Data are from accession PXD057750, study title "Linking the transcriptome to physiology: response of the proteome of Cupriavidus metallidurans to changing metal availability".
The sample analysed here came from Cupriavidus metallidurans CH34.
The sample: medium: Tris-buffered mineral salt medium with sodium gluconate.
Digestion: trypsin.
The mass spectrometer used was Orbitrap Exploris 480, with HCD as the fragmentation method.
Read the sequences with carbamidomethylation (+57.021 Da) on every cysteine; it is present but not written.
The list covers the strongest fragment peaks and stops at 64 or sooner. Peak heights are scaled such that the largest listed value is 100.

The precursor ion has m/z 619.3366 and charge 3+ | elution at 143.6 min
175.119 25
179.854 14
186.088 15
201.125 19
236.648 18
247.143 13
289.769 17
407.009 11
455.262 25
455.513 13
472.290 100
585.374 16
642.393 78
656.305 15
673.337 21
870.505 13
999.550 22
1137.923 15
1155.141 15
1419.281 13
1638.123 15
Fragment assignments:
* 175.119 = y_1+ +R
* 472.290 = y_4+ +PVT
* 236.648 = y_4++
* 585.374 = y_5+ +L
* 642.393 = y_6+ +G
* 870.505 = y_8+ +DL
* 999.550 = y_9+ +E
* 201.125 = b_2+ +IS
* 673.337 = b_7+
* 455.262 = y_4-NH3+
* 656.305 = b_7-NH3+
* 186.088 = internal-AN
Proposed sequence: ISGMVANLAEDLGLPVTR [90%]
Modifications: none | Molecular formula: C80H138N22O26S | Calculated mass: 1854.9873 Da | Error: +0.3 ppm | Protein: 2-C-methyl-D-erythritol 2,4-cyclodiphosphate synthase (ispF, Q1LLZ4) | Species: Cupriavidus metallidurans | Measured neutral mass: 1854.988 Da | Cleavage: one end was not made by the enzyme | Order not shown by the fragments: I1-S2, G3-N7, L8-A9, D11-L12, P15-T17